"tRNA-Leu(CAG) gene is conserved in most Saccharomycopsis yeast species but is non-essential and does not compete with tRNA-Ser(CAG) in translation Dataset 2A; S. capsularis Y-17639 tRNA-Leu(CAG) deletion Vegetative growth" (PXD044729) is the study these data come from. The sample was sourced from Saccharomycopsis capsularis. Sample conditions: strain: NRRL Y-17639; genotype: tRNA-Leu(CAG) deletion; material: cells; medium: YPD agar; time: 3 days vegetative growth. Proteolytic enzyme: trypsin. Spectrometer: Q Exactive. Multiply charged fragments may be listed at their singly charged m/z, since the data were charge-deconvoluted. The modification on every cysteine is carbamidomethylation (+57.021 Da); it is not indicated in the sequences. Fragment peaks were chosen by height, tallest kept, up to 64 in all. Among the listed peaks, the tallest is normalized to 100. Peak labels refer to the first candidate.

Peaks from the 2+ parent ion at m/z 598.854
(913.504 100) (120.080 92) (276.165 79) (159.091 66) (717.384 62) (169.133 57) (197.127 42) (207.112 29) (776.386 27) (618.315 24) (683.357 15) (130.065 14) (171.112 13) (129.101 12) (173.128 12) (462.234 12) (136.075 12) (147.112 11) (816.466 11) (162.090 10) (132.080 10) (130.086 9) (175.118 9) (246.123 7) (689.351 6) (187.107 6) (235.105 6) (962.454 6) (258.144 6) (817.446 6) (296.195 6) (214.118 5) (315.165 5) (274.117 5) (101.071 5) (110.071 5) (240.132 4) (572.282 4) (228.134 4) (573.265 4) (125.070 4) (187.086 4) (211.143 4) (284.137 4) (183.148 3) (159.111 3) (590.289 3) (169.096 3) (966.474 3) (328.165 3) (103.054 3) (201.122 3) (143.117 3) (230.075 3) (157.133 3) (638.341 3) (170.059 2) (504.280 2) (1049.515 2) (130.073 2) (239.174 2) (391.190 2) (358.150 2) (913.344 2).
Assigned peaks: {"y(1)": 175.12, "y(2)": 276.17, "y(3)": 391.19, "y(4)": 504.28, "y(5)": 618.32, "y(6)": 717.38, "y(7)": 816.47, "y(8)": 913.50, "b(2)": 171.11, "a(2)": 143.12, "PVV internal": 296.20}
Possible peptides: {"LGLPVVNLN(+0.98)TR": "99%"}
Monoisotopic mass: 1195.6925 Da | Matched intensity: 35% | Bonds covered: 9 of 10 | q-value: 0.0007 | Source protein: aspartate--tRNA ligase (DASC09_031610, A0AAV5QMP2) | Location: 214-224 | Neutral mass: 1195.693 Da